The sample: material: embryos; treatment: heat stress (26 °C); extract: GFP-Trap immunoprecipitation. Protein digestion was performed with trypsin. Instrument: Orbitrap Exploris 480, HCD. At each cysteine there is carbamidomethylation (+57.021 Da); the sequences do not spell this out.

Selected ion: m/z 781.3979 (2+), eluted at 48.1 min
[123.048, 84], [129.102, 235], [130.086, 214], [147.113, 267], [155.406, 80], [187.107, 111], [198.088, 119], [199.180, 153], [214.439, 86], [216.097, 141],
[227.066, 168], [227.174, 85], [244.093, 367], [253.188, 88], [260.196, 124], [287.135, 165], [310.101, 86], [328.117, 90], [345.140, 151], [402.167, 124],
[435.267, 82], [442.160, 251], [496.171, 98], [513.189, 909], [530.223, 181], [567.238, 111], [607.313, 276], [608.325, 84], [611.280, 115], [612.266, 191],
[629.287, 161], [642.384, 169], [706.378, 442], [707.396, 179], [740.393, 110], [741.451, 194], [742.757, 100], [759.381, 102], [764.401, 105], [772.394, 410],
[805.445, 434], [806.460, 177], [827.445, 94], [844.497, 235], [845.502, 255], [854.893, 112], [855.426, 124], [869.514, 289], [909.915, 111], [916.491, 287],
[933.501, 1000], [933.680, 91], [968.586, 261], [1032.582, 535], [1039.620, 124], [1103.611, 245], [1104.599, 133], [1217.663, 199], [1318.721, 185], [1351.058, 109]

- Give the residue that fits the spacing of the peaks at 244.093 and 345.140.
  The gap amounts to 101.047; the matching residue is threonine (T) at residue mass 101.048.

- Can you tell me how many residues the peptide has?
  Its length is 14 residues.

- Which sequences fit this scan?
  QDTNAVQVVM(+15.99)EALK (99%)

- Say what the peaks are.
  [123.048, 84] unknown, [129.102, 235] y1-H2O, [130.086, 214] y1-NH3, [147.113, 267] y1, [155.406, 80] unknown, [187.107, 111] unknown, [198.088, 119] unknown, [199.180, 153] unknown, [214.439, 86] unknown, [216.097, 141] a2,
[227.066, 168] b2-NH3, [227.174, 85] unknown, [244.093, 367] b2, [253.188, 88] unknown, [260.196, 124] y2, [287.135, 165] int. TNA, [310.101, 86] unknown, [328.117, 90] b3-NH3, [345.140, 151] b3, [402.167, 124] unknown,
[435.267, 82] unknown, [442.160, 251] b4-NH3, [496.171, 98] unknown, [513.189, 909] b5-NH3, [530.223, 181] b5, [567.238, 111] unknown, [607.313, 276] y5, [608.325, 84] unknown, [611.280, 115] b6-H2O, [612.266, 191] b6-NH3,
[629.287, 161] b6, [642.384, 169] y6-CH4SO, [706.378, 442] y6, [707.396, 179] unknown, [740.393, 110] unknown, [741.451, 194] y7-CH4SO, [742.757, 100] unknown, [759.381, 102] unknown, [764.401, 105] unknown, [772.394, 410] prec-H2O^2,
[805.445, 434] y7, [806.460, 177] unknown, [827.445, 94] unknown, [844.497, 235] unknown, [845.502, 255] unknown, [854.893, 112] unknown, [855.426, 124] unknown, [869.514, 289] y8-CH4SO, [909.915, 111] unknown, [916.491, 287] y8-NH3,
[933.501, 1000] y8, [933.680, 91] unknown, [968.586, 261] unknown, [1032.582, 535] y9, [1039.620, 124] y10-CH4SO, [1103.611, 245] y10, [1104.599, 133] unknown, [1217.663, 199] y11, [1318.721, 185] y12, [1351.058, 109] unknown

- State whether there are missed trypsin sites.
  Missed cleavages: none.